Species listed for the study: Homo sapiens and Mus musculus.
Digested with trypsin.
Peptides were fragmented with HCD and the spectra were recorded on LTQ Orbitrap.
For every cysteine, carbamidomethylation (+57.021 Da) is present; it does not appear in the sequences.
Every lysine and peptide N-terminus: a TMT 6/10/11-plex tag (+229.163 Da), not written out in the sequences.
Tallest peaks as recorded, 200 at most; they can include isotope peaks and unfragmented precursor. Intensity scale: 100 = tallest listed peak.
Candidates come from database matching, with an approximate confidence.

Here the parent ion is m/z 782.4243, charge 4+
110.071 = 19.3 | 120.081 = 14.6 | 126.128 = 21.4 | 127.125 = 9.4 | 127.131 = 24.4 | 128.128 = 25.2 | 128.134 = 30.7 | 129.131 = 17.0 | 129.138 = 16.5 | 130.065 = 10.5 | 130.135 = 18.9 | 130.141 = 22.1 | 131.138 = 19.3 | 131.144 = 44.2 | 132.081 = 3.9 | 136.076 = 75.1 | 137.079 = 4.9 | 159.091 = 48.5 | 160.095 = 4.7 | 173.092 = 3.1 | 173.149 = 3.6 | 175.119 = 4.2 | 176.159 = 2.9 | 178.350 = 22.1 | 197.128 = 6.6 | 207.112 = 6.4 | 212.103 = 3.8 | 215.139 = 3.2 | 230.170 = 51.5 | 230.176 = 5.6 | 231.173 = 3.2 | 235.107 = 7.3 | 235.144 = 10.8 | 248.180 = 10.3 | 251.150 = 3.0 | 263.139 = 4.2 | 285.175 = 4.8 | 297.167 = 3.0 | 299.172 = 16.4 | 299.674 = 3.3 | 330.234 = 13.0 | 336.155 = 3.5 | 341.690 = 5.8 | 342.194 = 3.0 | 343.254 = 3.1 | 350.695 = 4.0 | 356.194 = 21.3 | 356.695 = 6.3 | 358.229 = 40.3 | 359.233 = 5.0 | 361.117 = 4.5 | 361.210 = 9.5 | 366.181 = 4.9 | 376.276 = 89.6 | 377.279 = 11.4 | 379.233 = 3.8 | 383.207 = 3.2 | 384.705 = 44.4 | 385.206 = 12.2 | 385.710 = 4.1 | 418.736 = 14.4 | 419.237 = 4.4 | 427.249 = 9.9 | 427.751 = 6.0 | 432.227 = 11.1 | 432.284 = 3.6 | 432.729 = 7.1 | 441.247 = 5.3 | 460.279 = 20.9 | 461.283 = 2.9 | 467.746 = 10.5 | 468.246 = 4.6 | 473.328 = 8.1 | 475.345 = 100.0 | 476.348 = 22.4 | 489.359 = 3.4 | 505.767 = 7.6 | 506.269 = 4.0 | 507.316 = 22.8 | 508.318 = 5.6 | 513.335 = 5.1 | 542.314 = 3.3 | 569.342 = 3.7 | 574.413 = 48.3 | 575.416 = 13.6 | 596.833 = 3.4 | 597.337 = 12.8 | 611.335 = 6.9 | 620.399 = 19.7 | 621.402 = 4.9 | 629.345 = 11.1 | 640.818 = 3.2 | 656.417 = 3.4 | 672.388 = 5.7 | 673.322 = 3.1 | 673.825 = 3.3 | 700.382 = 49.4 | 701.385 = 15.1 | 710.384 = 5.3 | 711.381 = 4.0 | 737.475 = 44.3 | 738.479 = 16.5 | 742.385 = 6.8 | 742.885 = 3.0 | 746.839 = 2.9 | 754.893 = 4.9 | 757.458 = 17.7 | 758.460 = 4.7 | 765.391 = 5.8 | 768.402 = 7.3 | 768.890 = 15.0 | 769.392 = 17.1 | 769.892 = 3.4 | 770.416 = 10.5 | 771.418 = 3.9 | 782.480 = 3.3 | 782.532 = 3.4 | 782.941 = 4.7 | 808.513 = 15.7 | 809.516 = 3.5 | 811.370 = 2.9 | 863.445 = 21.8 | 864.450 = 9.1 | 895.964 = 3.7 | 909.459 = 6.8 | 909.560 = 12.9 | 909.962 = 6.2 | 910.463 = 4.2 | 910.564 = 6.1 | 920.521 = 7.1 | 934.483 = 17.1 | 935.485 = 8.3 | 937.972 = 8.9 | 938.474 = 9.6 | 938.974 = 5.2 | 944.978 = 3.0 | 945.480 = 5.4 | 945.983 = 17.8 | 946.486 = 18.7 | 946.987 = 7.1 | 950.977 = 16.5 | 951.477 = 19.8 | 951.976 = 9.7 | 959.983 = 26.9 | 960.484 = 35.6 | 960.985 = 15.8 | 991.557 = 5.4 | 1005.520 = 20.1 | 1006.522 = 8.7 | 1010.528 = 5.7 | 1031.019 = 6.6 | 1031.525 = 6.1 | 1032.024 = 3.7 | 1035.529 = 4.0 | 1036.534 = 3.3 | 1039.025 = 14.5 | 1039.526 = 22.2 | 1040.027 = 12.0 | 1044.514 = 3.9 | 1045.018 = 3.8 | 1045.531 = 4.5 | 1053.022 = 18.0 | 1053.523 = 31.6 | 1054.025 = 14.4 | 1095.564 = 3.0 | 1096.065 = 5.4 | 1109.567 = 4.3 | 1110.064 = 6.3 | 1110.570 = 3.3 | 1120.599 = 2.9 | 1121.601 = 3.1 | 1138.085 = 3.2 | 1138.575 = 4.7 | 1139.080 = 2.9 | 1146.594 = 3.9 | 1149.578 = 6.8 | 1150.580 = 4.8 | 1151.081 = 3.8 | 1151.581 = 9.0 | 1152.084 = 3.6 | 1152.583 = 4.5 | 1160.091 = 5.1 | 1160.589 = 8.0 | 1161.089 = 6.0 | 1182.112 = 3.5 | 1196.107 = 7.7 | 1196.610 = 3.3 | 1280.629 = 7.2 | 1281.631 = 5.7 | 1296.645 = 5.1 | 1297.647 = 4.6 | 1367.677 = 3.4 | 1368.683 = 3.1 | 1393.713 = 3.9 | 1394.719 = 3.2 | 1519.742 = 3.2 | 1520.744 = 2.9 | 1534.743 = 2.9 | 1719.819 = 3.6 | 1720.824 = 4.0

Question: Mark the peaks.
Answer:
ion	m/z
y1 +K	376.276
y2 +V	475.345
y3 +V	574.413
y4 +Y	737.475
y5 +A	808.513
y6 +T	909.560
b1 +Q	358.229
b3 +PS	542.314
b4 +S	629.345
b5 +A	700.382
b6 +Y	863.445
b7 +A	934.483
b8 +A	1005.520
b12++	768.890
b15++ +PPS	909.459
b16++ +T	959.983
b17++ +W	1053.022
b18++ +L	1109.567
b19++ +T	1160.091
b4-H2O	611.335
b12-NH3	1519.742
b16-H2O++	950.977
b17-NH3++	1044.514
b19-NH3++	1151.581
a1	330.234
a5	672.388
int. TA	173.092
int. LT-H2O	197.128
int. AY-CO	207.112
int. LT	215.139
int. AY	235.107
int. YV-CO	235.144
int. YV	263.139
int. TAY	336.155
Imm-F	120.081
Imm-Y	136.076
Imm-W	159.091
intact tag	230.170
reporter	126.128
reporter	127.125
reporter	127.131
reporter	128.128
reporter	128.134
reporter	129.131
reporter	129.138
reporter	130.135
reporter	130.141
reporter	131.138
reporter	131.144
Imm-Y isotope	137.079
Imm-W isotope	160.095
intact tag isotope	231.173
b1 isotope	359.233
y1 isotope	377.279
y2 isotope	476.348
y3 isotope	575.416
b5 isotope	701.385
y4 isotope	738.479
b12++ isotope	769.392
b12++ 2nd isotope	769.892
y5 isotope	809.516
b6 isotope	864.450
b15++ isotope	909.962
b15++ 2nd isotope	910.463
y6 isotope	910.564
b7 isotope	935.485
b16-H2O++ isotope	951.477
b16-H2O++ 2nd isotope	951.976
b16++ isotope	960.484
b16++ 2nd isotope	960.985
b8 isotope	1006.522
b17-NH3++ isotope	1045.018
b17++ isotope	1053.523
b17++ 2nd isotope	1054.025
b18++ isotope	1110.064
b18++ 2nd isotope	1110.570
b19-NH3++ isotope	1152.084
b19-NH3++ 2nd isotope	1152.583
b19++ isotope	1160.589
b19++ 2nd isotope	1161.089
b12-NH3 isotope	1520.744

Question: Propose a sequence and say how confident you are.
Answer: QPSSAYAAFNNRPPSTWLTAYVVK (99%)
Probably mixed in: MVHNGIEYGDM(ox)QLICEAYHLMK, 4+, precursor 782.39. Ions: b2 460.279, y2 507.316, b3 597.337, y3 620.399, b4 711.381, y4 757.458, b5 768.402, y5 920.521, y6 991.557, b7 1010.528, y7 1120.599, y8 1280.629, y9 1393.713